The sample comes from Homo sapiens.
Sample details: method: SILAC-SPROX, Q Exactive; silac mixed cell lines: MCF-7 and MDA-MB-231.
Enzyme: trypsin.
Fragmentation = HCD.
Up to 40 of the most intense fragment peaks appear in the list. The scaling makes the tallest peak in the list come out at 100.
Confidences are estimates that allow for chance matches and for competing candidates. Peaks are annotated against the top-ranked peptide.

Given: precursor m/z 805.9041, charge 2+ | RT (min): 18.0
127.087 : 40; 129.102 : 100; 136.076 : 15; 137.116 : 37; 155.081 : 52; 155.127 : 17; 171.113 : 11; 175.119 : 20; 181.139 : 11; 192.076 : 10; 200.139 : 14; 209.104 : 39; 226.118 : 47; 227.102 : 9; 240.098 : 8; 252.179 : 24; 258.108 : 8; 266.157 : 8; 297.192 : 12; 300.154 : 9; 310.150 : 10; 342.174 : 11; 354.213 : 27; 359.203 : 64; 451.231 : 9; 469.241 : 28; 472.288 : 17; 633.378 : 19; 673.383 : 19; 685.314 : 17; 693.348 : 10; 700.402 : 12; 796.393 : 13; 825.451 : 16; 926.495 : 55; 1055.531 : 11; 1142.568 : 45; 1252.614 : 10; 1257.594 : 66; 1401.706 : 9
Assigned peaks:
mz,ion
127.087,a2
155.081,b2
175.119,y1
200.139,AK internal
226.118,b3
227.102,EP internal
297.192,PAK internal
342.174,y3-NH3
354.213,b4
359.203,y3
451.231,b5-H2O
469.241,b5
472.288,y4
685.314,b7
693.348,y12++
700.402,y6
926.495,y8
1055.531,y9
1142.568,y10
1252.614,b12
1257.594,y11
ID: GPAKN[Deamidated]SEPEEVIPSR
Assignment confidence: high
Formula: C68H111N19O26 | Mass error: -0.7 ppm | Explained intensity: 60% | Bonds covered: 10 of 14 | Protein match: Tyrosine--tRNA ligase, cytoplasmic (YARS1, P54577) | Protein's organism: Homo sapiens | Measured neutral mass: 1609.794 Da